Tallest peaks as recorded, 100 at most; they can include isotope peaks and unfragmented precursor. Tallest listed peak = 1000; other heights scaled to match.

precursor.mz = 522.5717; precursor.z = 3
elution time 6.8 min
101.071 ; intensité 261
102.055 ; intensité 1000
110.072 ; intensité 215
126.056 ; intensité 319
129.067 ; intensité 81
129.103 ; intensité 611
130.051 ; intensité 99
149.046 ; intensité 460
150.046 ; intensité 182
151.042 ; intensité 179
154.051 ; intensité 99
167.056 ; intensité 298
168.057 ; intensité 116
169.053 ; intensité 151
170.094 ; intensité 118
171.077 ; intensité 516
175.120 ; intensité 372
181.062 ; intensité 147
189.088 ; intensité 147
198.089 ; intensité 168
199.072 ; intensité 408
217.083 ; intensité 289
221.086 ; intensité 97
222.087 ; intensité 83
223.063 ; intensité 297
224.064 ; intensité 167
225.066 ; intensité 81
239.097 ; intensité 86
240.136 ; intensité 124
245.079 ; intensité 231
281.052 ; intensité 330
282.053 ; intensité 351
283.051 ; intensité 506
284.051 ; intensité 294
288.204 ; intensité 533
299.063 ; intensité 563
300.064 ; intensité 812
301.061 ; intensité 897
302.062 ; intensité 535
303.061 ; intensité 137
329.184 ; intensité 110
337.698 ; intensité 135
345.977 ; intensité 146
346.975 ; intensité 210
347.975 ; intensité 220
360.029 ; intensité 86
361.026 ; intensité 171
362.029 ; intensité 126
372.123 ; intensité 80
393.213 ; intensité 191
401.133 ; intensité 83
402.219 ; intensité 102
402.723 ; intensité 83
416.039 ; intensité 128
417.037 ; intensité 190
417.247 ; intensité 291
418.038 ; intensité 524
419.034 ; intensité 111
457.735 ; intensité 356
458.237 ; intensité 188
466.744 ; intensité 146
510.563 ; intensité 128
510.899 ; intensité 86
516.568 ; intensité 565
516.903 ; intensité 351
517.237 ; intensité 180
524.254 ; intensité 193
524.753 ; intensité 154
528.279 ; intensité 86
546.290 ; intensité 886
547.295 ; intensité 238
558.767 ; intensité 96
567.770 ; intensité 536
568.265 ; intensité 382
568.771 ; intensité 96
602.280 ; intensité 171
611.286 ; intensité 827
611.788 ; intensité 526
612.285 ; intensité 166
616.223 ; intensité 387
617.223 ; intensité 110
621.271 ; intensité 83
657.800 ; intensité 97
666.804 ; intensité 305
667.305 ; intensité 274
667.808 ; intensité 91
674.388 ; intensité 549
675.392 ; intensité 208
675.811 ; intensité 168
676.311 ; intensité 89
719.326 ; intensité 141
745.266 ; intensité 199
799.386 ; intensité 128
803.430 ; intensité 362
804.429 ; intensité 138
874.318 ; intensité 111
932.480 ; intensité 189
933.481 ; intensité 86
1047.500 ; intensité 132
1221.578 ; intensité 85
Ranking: {"QSESSDEEKEELR": "almost certain"}
Precursor mass error: +5.1 ppm; Explained intensity: 53%; Bond coverage: 12 of 12; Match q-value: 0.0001; Neutral mass: 1564.693 Da
Ions assigned: y1 = 175.120, y2 = 288.204, y3 = 417.247, y4 = 546.290, y5 = 674.388, y5++ = 337.698, y6 = 803.430, y6++ = 402.219, y7 = 932.480, y7++ = 466.744, y8 = 1047.500, y8++ = 524.254, y9++ = 567.770, y10 = 1221.578, y10++ = 611.286, y11++ = 675.811, y12++ = 719.326, y4-H2O = 528.279, y5-NH3++ = 329.184, y6-H2O++ = 393.213, y7-H2O++ = 457.735, y9-H2O++ = 558.767, y10-H2O++ = 602.280, y11-H2O++ = 666.804, b2-H2O = 198.089, b2-NH3 = 199.072, b6-H2O = 616.223, b7-H2O = 745.266, b8-H2O = 874.318, a1 = 101.071, parent-H2O+++ = 516.568, internal-SE-CO = 189.088, internal-SE = 217.083, internal-DE = 245.079, imm. E = 102.055, y6++ isotope = 402.723, y7-H2O++ isotope = 458.237, parent-H2O+++ isotope = 516.903, parent-H2O+++ 2nd isotope = 517.237, y8++ isotope = 524.753, y4 isotope = 547.295, y10++ isotope = 611.788, y10++ 2nd isotope = 612.285, b6-H2O isotope = 617.223, y11-H2O++ isotope = 667.305, y11-H2O++ 2nd isotope = 667.808, y5 isotope = 675.392, y11++ isotope = 676.311, y6 isotope = 804.429, y7 isotope = 933.481

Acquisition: Species: Saccharomyces cerevisiae. Recorded for this sample: material: mitochondria; genotype: fmp40 deletion; method: Orbitrap Exploris 480, DDA positive mode. Cleavage enzyme: trypsin. How were the ions fragmented? By HCD.